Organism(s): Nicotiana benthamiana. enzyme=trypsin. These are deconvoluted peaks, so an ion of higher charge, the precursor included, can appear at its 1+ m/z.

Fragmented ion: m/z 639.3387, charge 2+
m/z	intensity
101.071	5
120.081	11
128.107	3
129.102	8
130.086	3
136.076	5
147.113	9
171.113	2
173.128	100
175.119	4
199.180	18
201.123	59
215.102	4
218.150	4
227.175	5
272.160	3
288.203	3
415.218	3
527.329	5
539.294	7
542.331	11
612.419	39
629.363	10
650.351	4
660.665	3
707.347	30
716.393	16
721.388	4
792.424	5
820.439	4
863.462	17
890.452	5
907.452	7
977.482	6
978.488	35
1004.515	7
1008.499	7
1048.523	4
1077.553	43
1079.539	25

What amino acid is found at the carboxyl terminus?
Lysine, K.

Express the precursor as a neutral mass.
The calculation (m/z − 1.00728) × 2 returns 1276.663 Da.

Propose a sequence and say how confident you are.
TVVDFSSPNIAK, near certain, 99%

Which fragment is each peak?
173.128	a2
201.123	b2
1077.553	y10
978.488	y9
863.462	y8
716.393	y7
542.331	y5
120.081	F immonium
629.363	y6
147.113	y1
129.102	y1-H2O
215.102	int VD
218.150	y2
130.086	y1-NH3
415.218	b4